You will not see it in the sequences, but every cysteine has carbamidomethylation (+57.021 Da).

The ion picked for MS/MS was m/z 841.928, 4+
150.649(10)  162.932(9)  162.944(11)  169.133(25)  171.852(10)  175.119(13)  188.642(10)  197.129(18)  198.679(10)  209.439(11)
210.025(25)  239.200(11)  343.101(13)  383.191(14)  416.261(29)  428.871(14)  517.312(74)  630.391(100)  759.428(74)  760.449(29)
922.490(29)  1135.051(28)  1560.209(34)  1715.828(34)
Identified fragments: {"175.12": "y1+ +R", "416.26": "y4+ +GLA", "517.31": "y5+ +T", "630.39": "y6+ +L", "759.43": "y7+ +E", "922.49": "y8+ +Y", "169.13": "internal PV-CO", "197.13": "internal PV"}
Rank 1: AKKDNVAGVTLPVFEHYQEGGDSYELTGLAR
Posterior probability: 0.60
Other possibilities: another sequence or form (prob. 0.40)

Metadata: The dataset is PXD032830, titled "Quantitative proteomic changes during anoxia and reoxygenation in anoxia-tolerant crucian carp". Recorded for this sample: organism: Carassius carassius. Protease used: trypsin. The instrument used was Q Exactive.